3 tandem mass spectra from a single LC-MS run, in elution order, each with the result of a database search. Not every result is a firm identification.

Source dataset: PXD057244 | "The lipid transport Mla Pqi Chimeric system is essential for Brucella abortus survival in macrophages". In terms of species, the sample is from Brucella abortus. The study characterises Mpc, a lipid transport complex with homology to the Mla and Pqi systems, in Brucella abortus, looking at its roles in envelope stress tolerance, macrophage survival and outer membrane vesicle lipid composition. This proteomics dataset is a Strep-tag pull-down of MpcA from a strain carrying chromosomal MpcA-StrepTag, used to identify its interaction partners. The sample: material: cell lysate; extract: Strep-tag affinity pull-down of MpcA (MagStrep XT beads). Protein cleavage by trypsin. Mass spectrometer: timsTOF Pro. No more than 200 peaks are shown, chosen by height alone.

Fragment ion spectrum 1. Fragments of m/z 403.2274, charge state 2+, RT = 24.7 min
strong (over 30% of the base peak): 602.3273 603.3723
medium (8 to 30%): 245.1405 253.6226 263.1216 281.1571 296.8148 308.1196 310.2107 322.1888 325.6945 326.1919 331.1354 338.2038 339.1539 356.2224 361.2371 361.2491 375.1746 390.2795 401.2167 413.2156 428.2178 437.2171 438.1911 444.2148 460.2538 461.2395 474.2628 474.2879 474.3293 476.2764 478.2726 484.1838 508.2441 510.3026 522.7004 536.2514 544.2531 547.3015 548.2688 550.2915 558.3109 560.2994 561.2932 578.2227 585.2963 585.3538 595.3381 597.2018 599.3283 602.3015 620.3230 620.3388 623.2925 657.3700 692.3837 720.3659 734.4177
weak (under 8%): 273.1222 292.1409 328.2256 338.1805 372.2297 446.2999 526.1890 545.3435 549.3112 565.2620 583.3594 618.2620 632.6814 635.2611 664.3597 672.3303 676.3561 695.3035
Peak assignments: 361.2491 [y3] | 474.3293 [y4] | 585.3538 [y5-H2O] | 603.3723 [y5] | 734.4177 [y6]
Sequence: AMELLTK, probability 75%

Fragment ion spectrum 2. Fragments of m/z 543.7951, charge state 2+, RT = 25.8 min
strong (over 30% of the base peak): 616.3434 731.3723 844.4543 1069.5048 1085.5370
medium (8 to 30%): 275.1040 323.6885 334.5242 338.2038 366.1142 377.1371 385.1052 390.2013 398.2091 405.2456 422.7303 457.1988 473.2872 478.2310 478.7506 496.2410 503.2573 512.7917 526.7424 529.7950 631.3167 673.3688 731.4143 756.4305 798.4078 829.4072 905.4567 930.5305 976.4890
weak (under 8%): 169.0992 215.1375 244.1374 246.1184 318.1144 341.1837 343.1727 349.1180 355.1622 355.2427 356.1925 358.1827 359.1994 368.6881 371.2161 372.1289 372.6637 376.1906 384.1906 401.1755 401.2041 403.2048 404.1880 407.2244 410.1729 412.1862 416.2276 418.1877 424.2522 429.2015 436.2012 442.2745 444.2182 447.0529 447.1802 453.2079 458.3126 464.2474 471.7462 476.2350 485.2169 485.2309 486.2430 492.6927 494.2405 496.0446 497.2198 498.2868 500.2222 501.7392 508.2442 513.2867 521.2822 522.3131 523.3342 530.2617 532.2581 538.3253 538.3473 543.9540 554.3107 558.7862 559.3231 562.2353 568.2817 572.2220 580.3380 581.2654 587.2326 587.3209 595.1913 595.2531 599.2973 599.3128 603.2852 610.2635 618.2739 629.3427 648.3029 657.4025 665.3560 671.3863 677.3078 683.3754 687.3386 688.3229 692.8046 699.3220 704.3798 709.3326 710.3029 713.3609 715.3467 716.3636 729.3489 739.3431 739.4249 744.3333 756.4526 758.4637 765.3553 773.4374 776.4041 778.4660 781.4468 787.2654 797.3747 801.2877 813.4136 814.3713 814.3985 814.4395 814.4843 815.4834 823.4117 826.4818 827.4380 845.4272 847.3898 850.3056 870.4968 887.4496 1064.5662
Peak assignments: 215.1375 [a2] | 422.7303 [y8^2] | 503.2573 [y5] | 599.3128 [y6-NH3] | 616.3434 [y6] | 713.3609 [y7-H2O] | 731.3723 [y7] | 844.4543 [y8]
Sequence: EIIDLGNGQK, probability 80%

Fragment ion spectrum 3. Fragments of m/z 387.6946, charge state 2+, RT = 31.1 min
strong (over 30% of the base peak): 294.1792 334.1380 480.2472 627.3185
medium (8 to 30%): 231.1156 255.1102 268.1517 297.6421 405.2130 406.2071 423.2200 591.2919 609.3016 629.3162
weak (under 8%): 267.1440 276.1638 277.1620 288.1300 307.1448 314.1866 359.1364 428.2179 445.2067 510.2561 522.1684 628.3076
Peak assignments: no assignments
Sequence: no peptide assigned